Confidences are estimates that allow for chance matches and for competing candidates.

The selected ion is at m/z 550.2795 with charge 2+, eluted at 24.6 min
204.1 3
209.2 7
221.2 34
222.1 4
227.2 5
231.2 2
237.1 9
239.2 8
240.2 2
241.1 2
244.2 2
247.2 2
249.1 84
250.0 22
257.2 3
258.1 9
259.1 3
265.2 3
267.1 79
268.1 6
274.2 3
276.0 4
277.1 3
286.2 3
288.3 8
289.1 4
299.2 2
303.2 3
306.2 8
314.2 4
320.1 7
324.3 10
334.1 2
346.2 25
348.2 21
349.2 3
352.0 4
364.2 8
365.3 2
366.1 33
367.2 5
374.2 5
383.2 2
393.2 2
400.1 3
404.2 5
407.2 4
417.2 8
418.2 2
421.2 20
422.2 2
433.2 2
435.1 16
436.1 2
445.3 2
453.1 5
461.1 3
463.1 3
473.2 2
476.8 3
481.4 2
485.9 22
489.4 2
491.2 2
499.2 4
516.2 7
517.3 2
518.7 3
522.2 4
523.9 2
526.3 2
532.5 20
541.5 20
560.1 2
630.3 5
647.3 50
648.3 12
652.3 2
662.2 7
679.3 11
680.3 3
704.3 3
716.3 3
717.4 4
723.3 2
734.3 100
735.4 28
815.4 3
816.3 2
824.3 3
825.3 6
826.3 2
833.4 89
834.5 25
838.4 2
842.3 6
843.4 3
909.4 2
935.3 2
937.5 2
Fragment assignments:
| m/z | ion |
|---|---|
| 239.2 | a2 |
| 249.1 | b2-H2O |
| 267.1 | b2 |
| 274.2 | y2 |
| 324.3 | y5++ |
| 348.2 | b3-H2O |
| 366.1 | b3 |
| 367.2 | b3 isotope |
| 404.2 | y3-NH3 |
| 417.2 | y7++ |
| 421.2 | y3 |
| 422.2 | y3 isotope |
| 435.1 | b4-H2O |
| 436.1 | b4-H2O isotope |
| 453.1 | b4 |
| 485.9 | y8++ |
| 541.5 | precursor-H2O++ |
| 630.3 | y5-NH3 |
| 647.3 | y5 |
| 648.3 | y5 isotope |
| 679.3 | b6 |
| 680.3 | b6 isotope |
| 716.3 | y6-H2O |
| 734.3 | y6 |
| 735.4 | y6 isotope |
| 815.4 | y7-H2O |
| 833.4 | y7 |
| 834.5 | y7 isotope |
Match: EHVSPEFVR (99%)
Calculated monoisotopic mass: 1098.5458 Da
Share of listed intensity explained: 67%
Species: Bacillus subtilis
Measured neutral mass: 1098.544 Da
Order taken from the database: P5-E6, V8-R9

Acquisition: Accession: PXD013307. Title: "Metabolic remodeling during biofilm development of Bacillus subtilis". The material is from Bacillus subtilis subsp. subtilis NCIB 3610 = ATCC 6051 = DSM 10. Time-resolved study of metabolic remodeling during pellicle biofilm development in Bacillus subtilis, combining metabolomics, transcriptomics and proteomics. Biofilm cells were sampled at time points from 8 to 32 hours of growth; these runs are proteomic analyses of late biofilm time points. Proteolytic enzyme: trypsin. Fragmentation method: HCD. Fragment masses are of low resolution, good to about 0.5 m/z.